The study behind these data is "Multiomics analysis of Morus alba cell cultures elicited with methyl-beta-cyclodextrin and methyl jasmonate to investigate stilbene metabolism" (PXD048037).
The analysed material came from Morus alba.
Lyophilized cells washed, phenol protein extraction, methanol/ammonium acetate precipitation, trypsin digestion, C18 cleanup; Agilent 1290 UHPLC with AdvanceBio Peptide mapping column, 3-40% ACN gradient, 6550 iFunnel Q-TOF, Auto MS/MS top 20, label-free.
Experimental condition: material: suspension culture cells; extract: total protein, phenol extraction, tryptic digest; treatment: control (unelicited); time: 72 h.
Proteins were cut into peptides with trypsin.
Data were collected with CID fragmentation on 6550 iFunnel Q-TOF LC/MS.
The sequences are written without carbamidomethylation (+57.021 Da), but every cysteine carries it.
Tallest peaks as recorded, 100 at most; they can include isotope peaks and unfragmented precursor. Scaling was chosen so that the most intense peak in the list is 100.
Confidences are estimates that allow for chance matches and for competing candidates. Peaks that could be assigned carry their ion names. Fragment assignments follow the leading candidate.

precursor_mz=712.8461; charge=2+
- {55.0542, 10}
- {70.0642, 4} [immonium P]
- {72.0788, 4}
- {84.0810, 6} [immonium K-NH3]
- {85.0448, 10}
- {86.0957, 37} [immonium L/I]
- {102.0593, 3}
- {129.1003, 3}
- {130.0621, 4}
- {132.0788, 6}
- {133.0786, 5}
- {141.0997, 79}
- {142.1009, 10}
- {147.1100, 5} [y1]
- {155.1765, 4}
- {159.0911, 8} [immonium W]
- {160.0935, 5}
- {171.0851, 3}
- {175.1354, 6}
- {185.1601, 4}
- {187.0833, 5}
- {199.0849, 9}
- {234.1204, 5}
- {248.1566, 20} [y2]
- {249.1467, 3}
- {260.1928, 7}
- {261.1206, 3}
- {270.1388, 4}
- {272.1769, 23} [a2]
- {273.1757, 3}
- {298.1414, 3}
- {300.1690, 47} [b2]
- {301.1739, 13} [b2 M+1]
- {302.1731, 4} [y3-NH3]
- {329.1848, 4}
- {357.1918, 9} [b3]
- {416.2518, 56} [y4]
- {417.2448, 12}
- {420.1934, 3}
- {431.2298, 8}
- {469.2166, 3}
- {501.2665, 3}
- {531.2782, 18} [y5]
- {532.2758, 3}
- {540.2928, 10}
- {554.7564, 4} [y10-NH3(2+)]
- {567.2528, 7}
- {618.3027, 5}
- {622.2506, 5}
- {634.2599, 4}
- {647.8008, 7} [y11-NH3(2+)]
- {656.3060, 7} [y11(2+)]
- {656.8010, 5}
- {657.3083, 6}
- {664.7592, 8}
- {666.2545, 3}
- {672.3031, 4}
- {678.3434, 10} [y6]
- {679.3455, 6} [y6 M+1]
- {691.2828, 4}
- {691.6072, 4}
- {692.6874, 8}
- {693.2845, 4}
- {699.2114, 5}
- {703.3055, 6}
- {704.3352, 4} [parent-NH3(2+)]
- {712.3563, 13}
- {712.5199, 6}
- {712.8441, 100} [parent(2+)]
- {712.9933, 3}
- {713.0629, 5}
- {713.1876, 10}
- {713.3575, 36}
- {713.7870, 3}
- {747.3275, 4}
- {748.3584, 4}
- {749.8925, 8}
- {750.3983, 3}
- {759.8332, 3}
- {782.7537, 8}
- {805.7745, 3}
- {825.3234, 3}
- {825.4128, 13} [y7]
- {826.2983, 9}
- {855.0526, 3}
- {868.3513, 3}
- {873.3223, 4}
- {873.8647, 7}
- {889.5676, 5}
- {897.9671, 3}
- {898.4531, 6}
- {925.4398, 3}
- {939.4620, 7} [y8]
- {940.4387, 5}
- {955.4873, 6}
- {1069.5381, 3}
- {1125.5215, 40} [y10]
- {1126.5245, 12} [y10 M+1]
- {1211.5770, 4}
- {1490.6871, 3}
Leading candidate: LWGENFFDPATK (almost certain)
Modifications: none
Formula: C68H93N15O19
Precursor error: +0.3 ppm
Matched intensity: 48%
Bonds covered: 10 of 11
Source protein: Elongation factor 2 (L484_016271, W9R0F3)
Position in protein: 282-293
Neutral mass: 1423.678 Da